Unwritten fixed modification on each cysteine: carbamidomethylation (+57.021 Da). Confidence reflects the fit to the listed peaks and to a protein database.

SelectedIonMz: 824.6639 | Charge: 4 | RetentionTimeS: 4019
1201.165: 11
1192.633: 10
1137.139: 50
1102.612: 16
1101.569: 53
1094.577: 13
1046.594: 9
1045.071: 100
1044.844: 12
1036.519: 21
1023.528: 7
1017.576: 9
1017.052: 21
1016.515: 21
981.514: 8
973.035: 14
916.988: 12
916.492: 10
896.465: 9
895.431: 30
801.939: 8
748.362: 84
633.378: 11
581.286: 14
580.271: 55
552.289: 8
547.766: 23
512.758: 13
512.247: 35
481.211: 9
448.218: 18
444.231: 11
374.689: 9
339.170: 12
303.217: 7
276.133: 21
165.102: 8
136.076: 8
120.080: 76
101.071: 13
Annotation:
101.071 → immonium Q
120.080 → immonium F
136.076 → immonium Y
276.133 → int(FQ)
303.217 → y2
339.170 → b6^2
374.689 → b7^2
448.218 → b8^2
481.211 → b4
512.247 → b9^2
547.766 → b10^2
580.271 → b5
633.378 → y5
748.362 → b7
895.431 → b8
1016.515 → y16^2
1036.519 → y17-NH3^2
1101.569 → y18^2
Proposed peptides:
- HVEDVPAFQALGSLNDLQFFRYN[Deamidated]SKDRK - uncertain
- HVEDVPAFQALGSLN[Deamidated]DLQFFRYNSKDRK - outside chance
- HVEDVPAFQALGSLNDLQ[Deamidated]FFRYNSKDRK - outside chance
Protein: Zinc-alpha-2-glycoprotein (AZGP1, P25311) | Position in protein: 40-67 | Protein's organism: Homo sapiens | Observed mass: 3294.626 Da

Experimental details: The sample was prepared from Homo sapiens. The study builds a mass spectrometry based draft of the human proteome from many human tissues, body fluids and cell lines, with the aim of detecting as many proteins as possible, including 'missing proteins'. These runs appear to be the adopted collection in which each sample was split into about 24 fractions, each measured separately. The peptides come from proteins digested with trypsin. The data were collected using HCD fragmentation.